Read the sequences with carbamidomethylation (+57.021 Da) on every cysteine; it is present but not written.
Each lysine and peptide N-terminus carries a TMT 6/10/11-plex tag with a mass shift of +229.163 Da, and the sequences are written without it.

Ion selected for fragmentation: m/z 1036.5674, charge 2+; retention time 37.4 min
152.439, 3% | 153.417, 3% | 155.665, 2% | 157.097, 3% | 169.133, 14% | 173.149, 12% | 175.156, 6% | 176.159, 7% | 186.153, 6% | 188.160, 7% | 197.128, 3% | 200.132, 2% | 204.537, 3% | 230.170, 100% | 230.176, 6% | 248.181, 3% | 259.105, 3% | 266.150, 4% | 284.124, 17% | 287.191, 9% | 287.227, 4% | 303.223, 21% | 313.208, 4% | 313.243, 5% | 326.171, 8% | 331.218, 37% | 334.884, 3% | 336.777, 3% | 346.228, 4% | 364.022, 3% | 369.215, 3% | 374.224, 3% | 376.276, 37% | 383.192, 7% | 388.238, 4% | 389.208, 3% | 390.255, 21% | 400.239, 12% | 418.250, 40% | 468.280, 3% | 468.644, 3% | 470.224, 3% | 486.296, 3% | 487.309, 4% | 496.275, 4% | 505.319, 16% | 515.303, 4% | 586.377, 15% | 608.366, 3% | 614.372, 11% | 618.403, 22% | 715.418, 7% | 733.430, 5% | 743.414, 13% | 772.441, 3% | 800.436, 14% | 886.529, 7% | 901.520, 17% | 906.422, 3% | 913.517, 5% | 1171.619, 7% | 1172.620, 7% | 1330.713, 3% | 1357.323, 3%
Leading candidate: TSPVEGLSGNPADLEK
Match probability: 0.99
Not ruled out: -
Formula: C84[13C]8H152N20[15N]2O31
Precursor error: -0.0 ppm
Matched intensity: 77%
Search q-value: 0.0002
Residues the ladder does not order: S8-N10, P11-A12
Peaks accounted for:
152.439, 3% (none) | 153.417, 3% (none) | 155.665, 2% (none) | 157.097, 3% (none) | 169.133, 14% (int. PV-CO) | 173.149, 12% (none) | 175.156, 6% (none) | 176.159, 7% (none) | 186.153, 6% (none) | 188.160, 7% (none) | 197.128, 3% (int. PV) | 200.132, 2% (none) | 204.537, 3% (none) | 230.170, 100% (intact tag) | 230.176, 6% (none) | 248.181, 3% (none) | 259.105, 3% (int. SGN) | 266.150, 4% (none) | 284.124, 17% (int. PAD) | 287.191, 9% (none) | 287.227, 4% (none) | 303.223, 21% (a1) | 313.208, 4% (none) | 313.243, 5% (none) | 326.171, 8% (int. PVE) | 331.218, 37% (b1) | 334.884, 3% (none) | 336.777, 3% (none) | 346.228, 4% (none) | 364.022, 3% (none) | 369.215, 3% (none) | 374.224, 3% (none) | 376.276, 37% (y1) | 383.192, 7% (int. PVEG) | 388.238, 4% (none) | 389.208, 3% (none) | 390.255, 21% (a2) | 400.239, 12% (b2-H2O) | 418.250, 40% (b2) | 468.280, 3% (none) | 468.644, 3% (none) | 470.224, 3% (none) | 486.296, 3% (none) | 487.309, 4% (a3) | 496.275, 4% (int. PVEGL) | 505.319, 16% (y2) | 515.303, 4% (b3) | 586.377, 15% (a4) | 608.366, 3% (none) | 614.372, 11% (b4) | 618.403, 22% (y3) | 715.418, 7% (y4-H2O) | 733.430, 5% (y4) | 743.414, 13% (b5) | 772.441, 3% (a6) | 800.436, 14% (b6) | 886.529, 7% (none) | 901.520, 17% (y6) | 906.422, 3% (none) | 913.517, 5% (b7) | 1171.619, 7% (b10) | 1172.620, 7% (b10 13C) | 1330.713, 3% (none) | 1357.323, 3% (none)

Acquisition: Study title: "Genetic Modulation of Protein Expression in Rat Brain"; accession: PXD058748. Taxon: Rattus norvegicus. Enzymatic digestion was performed using trypsin. Acquisition details: instrument Orbitrap Fusion, fragmentation HCD.